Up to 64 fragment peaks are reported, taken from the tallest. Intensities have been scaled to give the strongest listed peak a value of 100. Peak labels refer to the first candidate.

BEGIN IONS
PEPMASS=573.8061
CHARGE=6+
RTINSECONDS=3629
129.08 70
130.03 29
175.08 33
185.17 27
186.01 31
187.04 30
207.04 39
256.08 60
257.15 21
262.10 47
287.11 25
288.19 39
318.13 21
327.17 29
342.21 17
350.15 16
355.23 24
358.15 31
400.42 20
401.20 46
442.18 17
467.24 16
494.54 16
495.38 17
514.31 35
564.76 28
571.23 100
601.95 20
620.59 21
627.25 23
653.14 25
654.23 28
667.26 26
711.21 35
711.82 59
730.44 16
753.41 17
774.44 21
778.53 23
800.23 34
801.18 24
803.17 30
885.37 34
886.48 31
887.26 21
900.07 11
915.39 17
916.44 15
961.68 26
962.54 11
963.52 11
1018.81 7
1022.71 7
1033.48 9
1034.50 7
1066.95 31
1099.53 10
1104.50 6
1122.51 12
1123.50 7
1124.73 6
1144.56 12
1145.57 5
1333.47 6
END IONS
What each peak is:
175.08  y1 +R
288.19  y2 +I
514.31  y4 +PE
571.23  y5 +G
350.15  y6 2+ +K
915.39  y8 +DT
1099.53  y10 +AL
961.68  y17 2+
1066.95  y19 2+ +PI
711.82  y19 3+
778.53  y21 3+ +SN
900.07  b16-H2O 2+
186.01  a2
342.21  a3
654.23  b6-NH3 or b12 2+
800.23  y7 or b7
What it could be:
1. NVREATESFASNPIHYRPVAVALDTKGPEIR (prob. 0.99)
Mods: none | Formula: C151H241N45O47 | Bond coverage: 10 of 30 | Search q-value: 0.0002 | Measured neutral mass: 3436.793 Da | Order not fixed by the main ion series: N1-A10, S11-N12, P13-I14, H15-V21, A22-L23, D24-T25, P28-E29

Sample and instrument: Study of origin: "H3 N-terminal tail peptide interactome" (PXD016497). The sample under study is from Xenopus laevis. For digestion, trypsin was used. Data were collected with HCD fragmentation on Orbitrap Fusion. Expect fragment mass errors of up to 0.5 m/z.